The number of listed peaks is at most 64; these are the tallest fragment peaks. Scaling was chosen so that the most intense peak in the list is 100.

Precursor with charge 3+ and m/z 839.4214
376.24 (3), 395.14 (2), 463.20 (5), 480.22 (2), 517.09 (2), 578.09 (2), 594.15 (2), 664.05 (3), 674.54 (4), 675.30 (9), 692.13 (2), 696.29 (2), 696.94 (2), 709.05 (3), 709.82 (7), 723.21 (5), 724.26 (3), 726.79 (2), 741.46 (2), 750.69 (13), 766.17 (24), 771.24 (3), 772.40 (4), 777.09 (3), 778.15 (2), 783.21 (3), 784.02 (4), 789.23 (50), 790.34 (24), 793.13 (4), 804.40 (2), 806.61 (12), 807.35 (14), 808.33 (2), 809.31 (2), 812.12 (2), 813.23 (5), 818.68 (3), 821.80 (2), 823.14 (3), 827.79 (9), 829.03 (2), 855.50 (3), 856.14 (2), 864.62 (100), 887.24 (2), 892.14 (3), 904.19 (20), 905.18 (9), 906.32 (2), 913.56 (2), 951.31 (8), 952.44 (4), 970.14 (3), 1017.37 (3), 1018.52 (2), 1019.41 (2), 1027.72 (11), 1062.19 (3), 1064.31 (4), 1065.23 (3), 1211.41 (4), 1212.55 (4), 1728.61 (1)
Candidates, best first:
1. [+229.1629]-HLNEIDLFHC[+47.9847]IDPNDSK[+229.1629]	good
Modified residues: a TMT 6/10/11-plex tag on the N-terminus, trioxidation on C10 and a TMT 6/10/11-plex tag on K17; Chemical formula: C103[13C]8H172N26[15N]2O36S; Intensity explained: 71%; Cleavages seen: 13 of 16; Protein's organism: Mus musculus; Neutral mass: 2515.242 Da
Assignments: 376.24 -> y1+, 395.14 -> y5++, 463.20 -> y2+, 480.22 -> b2+, 578.09 -> y3+, 594.15 -> b3+, 675.30 -> b9++ or y4-NH3+, 692.13 -> y4+, 723.21 -> b4+, 724.26 -> b4+ isotope, 726.79 -> y10++, 750.69 -> b10++, 771.24 -> y5-H2O+, 783.21 -> y11++, 789.23 -> y5+, 790.34 -> y5+ isotope, 807.35 -> b11++, 864.62 -> b12++, 887.24 -> y6-NH3+, 904.19 -> y6+, 905.18 -> y6+ isotope, 951.31 -> b6+, 952.44 -> b6+ isotope, 970.14 -> b14++, 1017.37 -> y7+, 1018.52 -> y7+ isotope, 1027.72 -> b15++, 1064.31 -> b7+, 1065.23 -> b7+ isotope, 1211.41 -> b8+

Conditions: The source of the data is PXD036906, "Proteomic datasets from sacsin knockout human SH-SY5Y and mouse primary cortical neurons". The biological source of the sample is Mus musculus. Protease used: trypsin. Ion dissociation was performed by CID. The fragment scans are low resolution (about ±0.5 m/z).